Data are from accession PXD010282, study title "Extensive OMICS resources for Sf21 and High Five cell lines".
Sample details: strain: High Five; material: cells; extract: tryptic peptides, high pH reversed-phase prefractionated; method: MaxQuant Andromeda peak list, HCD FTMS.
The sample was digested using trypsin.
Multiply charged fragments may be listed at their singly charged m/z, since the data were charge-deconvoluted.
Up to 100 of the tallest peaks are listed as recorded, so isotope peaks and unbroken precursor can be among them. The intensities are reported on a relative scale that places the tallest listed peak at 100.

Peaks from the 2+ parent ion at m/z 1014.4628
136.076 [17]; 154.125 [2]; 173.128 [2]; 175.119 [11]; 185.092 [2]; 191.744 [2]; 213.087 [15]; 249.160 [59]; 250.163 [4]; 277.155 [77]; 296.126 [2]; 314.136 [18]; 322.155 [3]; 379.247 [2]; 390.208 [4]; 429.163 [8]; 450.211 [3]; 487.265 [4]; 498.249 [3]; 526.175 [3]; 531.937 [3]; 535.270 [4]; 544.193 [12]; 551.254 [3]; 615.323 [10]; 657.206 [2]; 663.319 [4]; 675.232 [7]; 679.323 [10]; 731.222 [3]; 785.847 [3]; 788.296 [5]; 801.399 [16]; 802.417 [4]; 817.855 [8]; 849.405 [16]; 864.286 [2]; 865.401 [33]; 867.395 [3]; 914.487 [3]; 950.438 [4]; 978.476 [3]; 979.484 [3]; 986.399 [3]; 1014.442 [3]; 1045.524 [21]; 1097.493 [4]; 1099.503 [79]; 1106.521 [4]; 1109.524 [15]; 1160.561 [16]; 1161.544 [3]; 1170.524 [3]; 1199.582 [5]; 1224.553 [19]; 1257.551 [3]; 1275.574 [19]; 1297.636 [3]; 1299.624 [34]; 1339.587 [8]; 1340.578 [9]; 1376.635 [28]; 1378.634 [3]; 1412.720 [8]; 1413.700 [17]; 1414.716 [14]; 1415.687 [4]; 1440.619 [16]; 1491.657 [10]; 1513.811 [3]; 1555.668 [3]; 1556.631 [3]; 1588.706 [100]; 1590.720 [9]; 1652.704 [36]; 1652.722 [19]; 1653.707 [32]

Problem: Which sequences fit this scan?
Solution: YLVPDTN(+0.98)DMIWQTQM(+15.99)R
Probability: 0.99

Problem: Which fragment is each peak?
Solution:
y1+ +R 175.12
y2+ +M(+15.99) 322.16
y3+ +Q 450.21
y4+ +T 551.25
y5+ +Q 679.32
y6+ +W 865.40
y7+ +I 978.48
y8+ +M 1109.52
y9+ +D 1224.55
y10+ +N(+0.98) 1339.59
y11+ +T 1440.62
y12+ +D 1555.67
y13+ +P 1652.70
b2+ +YL 277.16
y4-CH4SO+ 487.27
y5-CH4SO+ 615.32
y6-CH4SO+ 801.40
y7-CH4SO+ 914.49
y8-CH4SO+ 1045.52
y10-CH4SO+ 1275.57
y11-CH4SO+ 1376.64
y12-CH4SO+ 1491.66
y13-CH4SO+ 1588.71
y13-H2O++ 817.86
y14-H2O++ 867.40
a2+ 249.16
PDT-H2O internal 296.13
PDT internal 314.14
PDTN(+0.98) internal 429.16
PDTN(+0.98)D internal 544.19
PDTN(+0.98)DM internal 675.23
Y immonium 136.08
a2+ iso1 250.16
y7+ iso1 979.48
y13+ iso1 1653.71